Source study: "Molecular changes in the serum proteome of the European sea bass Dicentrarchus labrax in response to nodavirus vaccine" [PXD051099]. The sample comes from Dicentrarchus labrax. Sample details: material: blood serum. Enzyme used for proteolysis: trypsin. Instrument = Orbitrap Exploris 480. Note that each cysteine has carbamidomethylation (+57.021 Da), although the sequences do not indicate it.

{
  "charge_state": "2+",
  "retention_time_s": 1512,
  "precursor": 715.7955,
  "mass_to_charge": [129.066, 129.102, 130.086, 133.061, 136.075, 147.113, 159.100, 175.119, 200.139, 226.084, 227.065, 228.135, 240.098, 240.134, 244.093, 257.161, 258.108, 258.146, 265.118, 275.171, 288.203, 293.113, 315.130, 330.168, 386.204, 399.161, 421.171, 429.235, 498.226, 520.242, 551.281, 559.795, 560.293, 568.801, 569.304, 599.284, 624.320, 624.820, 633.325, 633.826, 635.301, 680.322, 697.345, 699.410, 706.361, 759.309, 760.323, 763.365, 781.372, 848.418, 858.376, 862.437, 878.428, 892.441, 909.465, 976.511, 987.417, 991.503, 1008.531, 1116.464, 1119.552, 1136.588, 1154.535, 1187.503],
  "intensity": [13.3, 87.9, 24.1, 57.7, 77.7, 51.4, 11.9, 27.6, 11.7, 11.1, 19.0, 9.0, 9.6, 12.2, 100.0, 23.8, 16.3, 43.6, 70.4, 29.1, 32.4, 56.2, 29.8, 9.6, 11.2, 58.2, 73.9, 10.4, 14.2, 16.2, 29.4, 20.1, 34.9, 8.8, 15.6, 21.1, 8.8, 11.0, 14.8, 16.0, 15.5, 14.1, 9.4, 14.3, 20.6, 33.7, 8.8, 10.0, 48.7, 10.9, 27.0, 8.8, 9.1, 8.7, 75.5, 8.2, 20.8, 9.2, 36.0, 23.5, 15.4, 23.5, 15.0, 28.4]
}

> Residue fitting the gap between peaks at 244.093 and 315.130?
The distance between the peaks is 71.037, which fits the residue mass of alanine (A), 71.037.

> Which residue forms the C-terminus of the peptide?
Aspartate (D).

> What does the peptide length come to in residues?
12 residues long.

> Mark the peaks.
b2 244.09, y3 399.16, y6 759.31, b3 315.13, y10 1187.50, y7 858.38, y9 1116.46, y5 599.28, y8 987.42, b2-NH3 227.07, y4 498.23, b2-H2O 226.08

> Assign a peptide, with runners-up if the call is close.
DQAEEVCTVHQD
Match confidence: very high
Other candidates: -

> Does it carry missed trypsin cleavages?
The peptide contains none.

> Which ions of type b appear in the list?
b2 and b3.